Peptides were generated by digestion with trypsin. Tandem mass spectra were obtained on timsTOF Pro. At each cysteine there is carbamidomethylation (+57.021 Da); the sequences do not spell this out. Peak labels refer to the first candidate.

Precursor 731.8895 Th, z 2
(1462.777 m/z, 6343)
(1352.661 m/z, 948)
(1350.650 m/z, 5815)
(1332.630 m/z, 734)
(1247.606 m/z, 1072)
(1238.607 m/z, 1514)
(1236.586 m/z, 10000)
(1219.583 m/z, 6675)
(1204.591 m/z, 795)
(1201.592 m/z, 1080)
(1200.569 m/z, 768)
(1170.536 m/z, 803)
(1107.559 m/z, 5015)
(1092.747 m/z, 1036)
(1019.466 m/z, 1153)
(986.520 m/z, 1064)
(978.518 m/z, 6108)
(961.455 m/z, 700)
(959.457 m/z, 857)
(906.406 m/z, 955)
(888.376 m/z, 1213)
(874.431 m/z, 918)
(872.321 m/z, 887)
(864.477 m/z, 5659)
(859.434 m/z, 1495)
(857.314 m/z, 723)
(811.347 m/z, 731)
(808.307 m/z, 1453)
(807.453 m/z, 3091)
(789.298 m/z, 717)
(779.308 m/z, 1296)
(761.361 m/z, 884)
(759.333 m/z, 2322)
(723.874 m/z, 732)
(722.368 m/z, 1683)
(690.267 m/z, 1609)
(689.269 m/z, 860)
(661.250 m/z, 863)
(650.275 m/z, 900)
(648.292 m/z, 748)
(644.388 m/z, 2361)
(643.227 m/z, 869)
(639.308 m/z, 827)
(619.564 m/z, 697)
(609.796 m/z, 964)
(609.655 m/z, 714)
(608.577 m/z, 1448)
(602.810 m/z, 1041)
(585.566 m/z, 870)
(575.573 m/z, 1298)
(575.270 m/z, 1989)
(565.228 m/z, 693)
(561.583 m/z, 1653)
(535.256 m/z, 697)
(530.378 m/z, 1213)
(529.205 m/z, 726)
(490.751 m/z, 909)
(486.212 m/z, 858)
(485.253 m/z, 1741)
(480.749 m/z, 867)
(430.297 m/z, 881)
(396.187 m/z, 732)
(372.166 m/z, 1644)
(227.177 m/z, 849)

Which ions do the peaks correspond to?
y4 at 430.297, y6 +DV at 644.388, y7 +Y at 807.453, y8 +G at 864.477, y9 +N at 978.518, y10 +E at 1107.559, y11 +E at 1236.586, b2 +II at 227.177, b4 +EE at 485.253, y9-H2O++ at 480.749, y11-NH3 at 1219.583, y11-H2O++ at 609.796, y12-NH3 at 1332.630, int. IEEN at 486.212

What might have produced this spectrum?
IIEENGYDVVLAK
P(correct): 99%

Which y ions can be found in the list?
y4, y6, y7, y8, y9, y10 and y11.